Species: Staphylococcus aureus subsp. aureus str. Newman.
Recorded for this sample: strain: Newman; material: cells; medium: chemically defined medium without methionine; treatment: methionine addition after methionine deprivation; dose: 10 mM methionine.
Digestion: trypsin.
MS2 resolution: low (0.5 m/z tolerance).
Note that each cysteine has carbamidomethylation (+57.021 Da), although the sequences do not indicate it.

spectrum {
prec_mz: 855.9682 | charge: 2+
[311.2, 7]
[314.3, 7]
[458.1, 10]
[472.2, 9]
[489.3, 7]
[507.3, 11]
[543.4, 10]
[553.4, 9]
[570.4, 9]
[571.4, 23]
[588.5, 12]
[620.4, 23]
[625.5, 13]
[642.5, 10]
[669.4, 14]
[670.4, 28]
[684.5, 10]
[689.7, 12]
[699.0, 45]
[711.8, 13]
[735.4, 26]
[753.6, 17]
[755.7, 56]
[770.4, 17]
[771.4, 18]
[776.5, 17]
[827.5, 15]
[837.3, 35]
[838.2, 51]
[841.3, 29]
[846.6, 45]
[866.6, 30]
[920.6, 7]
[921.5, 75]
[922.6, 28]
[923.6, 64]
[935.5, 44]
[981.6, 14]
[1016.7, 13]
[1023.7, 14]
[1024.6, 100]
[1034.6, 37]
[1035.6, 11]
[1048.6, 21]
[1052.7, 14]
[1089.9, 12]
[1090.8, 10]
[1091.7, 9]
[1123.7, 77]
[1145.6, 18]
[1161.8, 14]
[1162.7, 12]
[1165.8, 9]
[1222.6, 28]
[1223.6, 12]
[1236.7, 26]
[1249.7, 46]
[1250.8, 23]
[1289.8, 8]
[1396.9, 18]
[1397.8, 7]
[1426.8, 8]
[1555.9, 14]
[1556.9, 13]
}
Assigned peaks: 935.5 [y8], 1048.6 [y9 +I], 1161.8 [y10 +L], 1289.8 [y11 +Q], 827.5 [y14++ +EK[Label:13C(6)15N(2)]V], 776.5 [b7], 846.6 [precursor-H2O++], 1162.7 [y10 isotope]
Possible identities:
- GEK[Label:13C(6)15N(2)]VQLIGFGNFEVR[Label:13C(6)15N(4)] - tentative
Measured neutral mass: 1709.922 Da